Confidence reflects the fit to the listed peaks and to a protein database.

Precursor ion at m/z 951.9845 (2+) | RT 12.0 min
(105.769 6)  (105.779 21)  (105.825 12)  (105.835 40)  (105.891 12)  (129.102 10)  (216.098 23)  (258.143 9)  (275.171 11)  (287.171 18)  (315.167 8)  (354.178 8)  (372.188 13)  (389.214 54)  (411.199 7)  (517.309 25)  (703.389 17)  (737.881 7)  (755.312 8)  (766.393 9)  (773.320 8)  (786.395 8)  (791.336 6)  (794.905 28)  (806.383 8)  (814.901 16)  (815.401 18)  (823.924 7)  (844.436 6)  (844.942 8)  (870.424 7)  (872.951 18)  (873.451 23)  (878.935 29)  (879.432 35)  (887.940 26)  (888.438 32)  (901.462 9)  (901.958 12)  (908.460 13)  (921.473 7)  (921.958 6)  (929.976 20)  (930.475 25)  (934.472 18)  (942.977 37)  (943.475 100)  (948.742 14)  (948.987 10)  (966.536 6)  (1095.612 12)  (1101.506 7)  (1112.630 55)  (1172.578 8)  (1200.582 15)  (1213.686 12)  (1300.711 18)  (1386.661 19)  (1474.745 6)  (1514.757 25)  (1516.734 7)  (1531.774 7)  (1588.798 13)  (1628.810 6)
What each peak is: 275.171 [y2 +QK], 389.214 [y3 +N], 517.309 [y4 +K], 703.389 [y5 +W], 1112.630 [y9], 1213.686 [y10 +T], 1300.711 [y11 +S], 1474.745 [y12 +C(+71.04)], 737.881 [y12^2], 1531.774 [y13 +G], 766.393 [y13^2], 1588.798 [y14 +G], 794.905 [y14^2], 844.436 [y15^2 +V], 872.951 [y16^2 +G], 901.462 [y17^2 +G], 216.098 [b3 +TGG], 315.167 [b4 +V], 372.188 [b5 +G], 791.336 [b9], 1101.506 [b12 +PGR], 1200.582 [b13 +V], 1386.661 [b14 +W], 1514.757 [b15 +K], 1628.810 [b16 +N], 814.901 [b16^2], 878.935 [b17^2 +Q], 129.102 [y1-18], 258.143 [y2-17], 1095.612 [y9-17], 786.395 [y14-17^2], 354.178 [b5-18], 411.199 [b6-18], 773.320 [b9-18], 806.383 [b16-17^2], 870.424 [b17-17^2], 287.171 [a4], 1172.578 [a13], 942.977 [precursor-18^2], 943.475 [precursor-17^2], 815.401 [b16^2 isotope], 844.942 [y15^2 isotope], 873.451 [y16^2 isotope], 879.432 [b17^2 isotope], 901.958 [y17^2 isotope]
Call: TGGVGGC(+71.04)STPGRVWKNQK
Confidence in the match: strong
Modifications: propionamide on C7; Elemental formula: C80H131N27O25S; Calculated monoisotopic mass: 1901.9530 Da; Mass error: +0.8 ppm; Bonds covered: 15 of 17; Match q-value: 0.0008; Precursor neutral mass: 1901.954 Da; Order not shown by the fragments: P10-R12

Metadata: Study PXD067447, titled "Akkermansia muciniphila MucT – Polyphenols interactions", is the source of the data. Taxonomy: Akkermansia muciniphila ATCC BAA-835. Protein digestion was performed with trypsin. Instrument: Orbitrap Exploris 480 (fragmentation by HCD).